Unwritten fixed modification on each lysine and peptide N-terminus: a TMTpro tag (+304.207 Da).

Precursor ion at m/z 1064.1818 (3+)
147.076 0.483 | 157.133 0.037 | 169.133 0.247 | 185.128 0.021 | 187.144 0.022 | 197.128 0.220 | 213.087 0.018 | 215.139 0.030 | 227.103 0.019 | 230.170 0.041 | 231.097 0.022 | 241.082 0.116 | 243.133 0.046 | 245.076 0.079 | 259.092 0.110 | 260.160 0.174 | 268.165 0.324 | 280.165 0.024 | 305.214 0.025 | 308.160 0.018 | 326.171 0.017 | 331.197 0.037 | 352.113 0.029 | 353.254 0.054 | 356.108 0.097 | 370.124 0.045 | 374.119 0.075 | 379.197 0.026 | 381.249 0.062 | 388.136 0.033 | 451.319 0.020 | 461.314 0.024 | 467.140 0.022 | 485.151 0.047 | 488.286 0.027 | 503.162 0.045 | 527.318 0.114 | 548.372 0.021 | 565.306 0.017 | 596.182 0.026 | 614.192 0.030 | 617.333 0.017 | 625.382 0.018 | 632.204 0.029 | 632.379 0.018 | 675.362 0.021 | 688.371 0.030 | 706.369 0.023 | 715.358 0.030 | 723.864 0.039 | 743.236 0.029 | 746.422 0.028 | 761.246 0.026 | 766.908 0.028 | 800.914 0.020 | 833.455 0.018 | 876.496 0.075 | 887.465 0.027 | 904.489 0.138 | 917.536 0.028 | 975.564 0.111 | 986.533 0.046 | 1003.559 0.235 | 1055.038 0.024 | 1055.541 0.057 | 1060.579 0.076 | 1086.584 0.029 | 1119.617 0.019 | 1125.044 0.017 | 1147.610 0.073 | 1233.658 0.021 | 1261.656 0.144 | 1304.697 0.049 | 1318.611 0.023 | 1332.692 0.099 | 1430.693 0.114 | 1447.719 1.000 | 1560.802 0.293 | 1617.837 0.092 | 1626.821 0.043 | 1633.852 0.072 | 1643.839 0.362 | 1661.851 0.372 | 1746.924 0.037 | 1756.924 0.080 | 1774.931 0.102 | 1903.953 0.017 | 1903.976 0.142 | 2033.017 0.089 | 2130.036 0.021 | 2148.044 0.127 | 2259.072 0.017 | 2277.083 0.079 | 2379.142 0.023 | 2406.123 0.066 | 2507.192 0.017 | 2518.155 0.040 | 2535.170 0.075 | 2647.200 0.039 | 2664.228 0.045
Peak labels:
y1 +Q	147.08
y2 +L	260.16
y3 +A	331.20
y5 +PV	527.32
b1 +R	461.31
b3 +GN	632.38
b4 +N	746.42
b5 +S	833.46
b6 +A	904.49
b7 +V	1003.56
b8 +G	1060.58
b9 +S	1147.61
b10 +N	1261.66
b11 +A	1332.69
b12 +D	1447.72
b13 +L	1560.80
b14 +T	1661.85
b15 +I	1774.93
b16 +E	1903.98
b17 +E	2033.02
b18 +D	2148.04
b19 +E	2277.08
b20 +E	2406.12
b21 +E	2535.17
b22 +E	2664.23
y2-NH3	243.13
b6-NH3	887.47
b7-NH3	986.53
b9-H2O(2+)	565.31
b12-H2O(2+)	715.36
b14-H2O	1643.84
b15-H2O	1756.92
b18-H2O	2130.04
b19-H2O	2259.07
b21-NH3	2518.16
b22-NH3	2647.20
a6	876.50
a7	975.56
a9	1119.62
a10	1233.66
a11	1304.70
a14	1633.85
a21	2507.19
internal AL-CO	157.13
internal PV-CO	169.13
internal AL	185.13
internal LT-CO	187.14
internal PV	197.13
internal LT	215.14
internal EP	227.10
internal EE-CO	231.10
internal EE-H2O	241.08
internal ED	245.08
internal EE	259.09
internal PVA	268.17
internal EPV-H2O	308.16
internal EPV	326.17
internal EED-H2O	356.11
internal EEE-H2O	370.12
internal EED	374.12
internal PVAL	381.25
internal EEE	388.14
internal EEDE	503.16
intact tag	305.21
Proposed peptides:
- RGNNSAVGSNADLTIEEDEEEEPVALQ - secure, 99%
PTMs: only the fixed ones
Molecular formula: C125[13C]7H213N35[15N]2O54
Error: +0.0 ppm
Bonds covered: 24 of 26
Taxon: Mus musculus
Neutral mass: 3189.524 Da
Cleavage: one end was not made by the enzyme
Residues the ladder does not order: G2-N3, P23-V24

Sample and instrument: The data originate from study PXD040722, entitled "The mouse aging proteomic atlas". Source organism: Mus musculus. Sample details: strain: C57BL/6J; genotype: wild type; mixed in run: ages 6, 15, 24 and 30 months. The digestion used trypsin. The measurements were made on Orbitrap Fusion Lumos.